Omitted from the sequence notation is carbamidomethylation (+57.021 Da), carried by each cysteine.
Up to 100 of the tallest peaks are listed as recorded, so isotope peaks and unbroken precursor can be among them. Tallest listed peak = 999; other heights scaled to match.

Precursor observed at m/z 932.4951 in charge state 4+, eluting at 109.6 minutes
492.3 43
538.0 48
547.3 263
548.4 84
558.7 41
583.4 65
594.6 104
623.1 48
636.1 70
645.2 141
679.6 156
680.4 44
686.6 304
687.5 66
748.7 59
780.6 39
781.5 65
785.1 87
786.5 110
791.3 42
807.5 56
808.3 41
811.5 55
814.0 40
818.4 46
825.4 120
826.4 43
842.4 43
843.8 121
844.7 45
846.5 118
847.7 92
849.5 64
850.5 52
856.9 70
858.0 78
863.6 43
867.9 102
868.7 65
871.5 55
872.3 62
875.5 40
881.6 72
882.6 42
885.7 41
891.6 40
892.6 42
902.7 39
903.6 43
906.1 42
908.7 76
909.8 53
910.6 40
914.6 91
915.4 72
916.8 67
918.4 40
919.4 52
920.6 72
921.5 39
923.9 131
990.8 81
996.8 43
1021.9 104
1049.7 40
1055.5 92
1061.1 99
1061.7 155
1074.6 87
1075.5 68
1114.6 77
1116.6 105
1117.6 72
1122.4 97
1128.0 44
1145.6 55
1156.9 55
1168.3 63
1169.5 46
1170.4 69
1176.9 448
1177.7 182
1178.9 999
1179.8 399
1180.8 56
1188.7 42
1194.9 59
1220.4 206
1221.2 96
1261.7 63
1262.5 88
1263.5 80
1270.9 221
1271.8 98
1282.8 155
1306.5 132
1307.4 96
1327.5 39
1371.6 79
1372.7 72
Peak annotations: 492.3 b4 | 547.3 y4 | 548.4 y4+i | 594.6 b11(2+) | 645.2 b12(2+) | 686.6 y13(2+) | 785.1 y23(3+) or b15-H2O(2+) | 786.5 b23(3+) | 843.8 b16(2+) | 846.5 b8 | 849.5 y7 | 920.6 y8 | 921.5 y8+i | 1021.9 y20(2+) | 1061.1 b32(3+) | 1074.6 b10 | 1075.5 b10+i | 1116.6 y10 | 1117.6 y10+i | 1122.4 b22(2+) | 1176.9 y23(2+) | 1178.9 b23(2+) | 1220.4 y24(2+) | 1270.9 y25(2+) | 1306.5 b26(2+) | 1371.6 y13 | 1372.7 y13+i
Candidate peptides:
#1 HIQIPSGIVEITSPNVGTDGRALPGTPVASSQPRFQ - 0.98
Mods: none; Formula: C163H264N48O52; Theoretical neutral mass: 3725.9489 Da; Precursor error: +0.6 ppm; Bonds covered: 13 of 35; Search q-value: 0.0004; Species: Homo sapiens; Precursor neutral mass: 3725.951 Da

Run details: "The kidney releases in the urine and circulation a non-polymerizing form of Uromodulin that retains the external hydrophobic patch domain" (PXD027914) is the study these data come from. Origin (species): Homo sapiens. The sample: method: Orbitrap Fusion Lumos, chymotrypsin digest, CID. Digested with chymotrypsin. Fragmentation by CID. Fragments were measured at unit resolution, so match them within 0.5 m/z.